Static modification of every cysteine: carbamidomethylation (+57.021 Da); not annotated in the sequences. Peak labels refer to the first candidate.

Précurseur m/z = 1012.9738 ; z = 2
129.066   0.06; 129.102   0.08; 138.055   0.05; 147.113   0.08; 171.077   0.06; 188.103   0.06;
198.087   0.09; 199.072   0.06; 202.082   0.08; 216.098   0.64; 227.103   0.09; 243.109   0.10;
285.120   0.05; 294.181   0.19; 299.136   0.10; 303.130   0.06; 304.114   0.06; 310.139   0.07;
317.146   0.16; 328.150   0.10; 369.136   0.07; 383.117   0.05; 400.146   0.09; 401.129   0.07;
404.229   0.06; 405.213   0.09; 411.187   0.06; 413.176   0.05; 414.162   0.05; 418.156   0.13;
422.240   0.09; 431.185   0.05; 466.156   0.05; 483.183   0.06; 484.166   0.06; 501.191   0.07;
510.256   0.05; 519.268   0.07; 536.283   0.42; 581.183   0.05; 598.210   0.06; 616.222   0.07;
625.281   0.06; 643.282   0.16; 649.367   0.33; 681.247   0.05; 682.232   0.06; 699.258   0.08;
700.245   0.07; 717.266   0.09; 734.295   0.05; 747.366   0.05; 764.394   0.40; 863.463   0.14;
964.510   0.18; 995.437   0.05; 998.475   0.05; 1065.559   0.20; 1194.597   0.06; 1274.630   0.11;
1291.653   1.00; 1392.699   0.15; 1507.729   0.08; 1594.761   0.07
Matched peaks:
129.102 y1-H2O
147.113 y1
188.103 a2
198.087 b2-H2O
199.072 b2-NH3
202.082 NS internal
216.098 b2
227.103 PE internal
243.109 NQ internal
285.120 TNS-H2O internal
294.181 y2
299.136 b3-H2O
303.130 TNS internal
304.114 SDT internal
310.139 TPE-H2O internal
317.146 b3
328.150 TPE internal
404.229 y3-H2O
405.213 y3-NH3
413.176 b4-H2O
414.162 b4-NH3
418.156 TNSD internal
422.240 y3
431.185 b4
501.191 b5-NH3
536.283 y4
616.222 b6-NH3
649.367 y5
717.266 b7-NH3
734.295 b7
747.366 y6-NH3
764.394 y6
863.463 y7
964.510 y8
1065.559 y9
1194.597 y10
1274.630 y11-NH3
1291.653 y11
1392.699 y12
1507.729 y13
1594.761 y14
Plausible peptides:
1) TNTNSDTPETTVDINQFK [99%]
Elemental formula: C84H133N23O35
Calculated mass: 2023.9334 Da
Intensity explained: 80%
Taxon: Spodoptera frugiperda
Neutral mass: 2023.933 Da
Residues whose order the peaks leave open: T1-N2

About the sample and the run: The study covers Spodoptera frugiperda and Trichoplusia ni. The sample: strain: Sf21; material: cells; extract: tryptic peptides, high pH reversed-phase prefractionated; method: MaxQuant Andromeda peak list, HCD FTMS. The proteins were cleaved with trypsin. Fragments with a clear isotope pattern were recalculated as singly charged ions.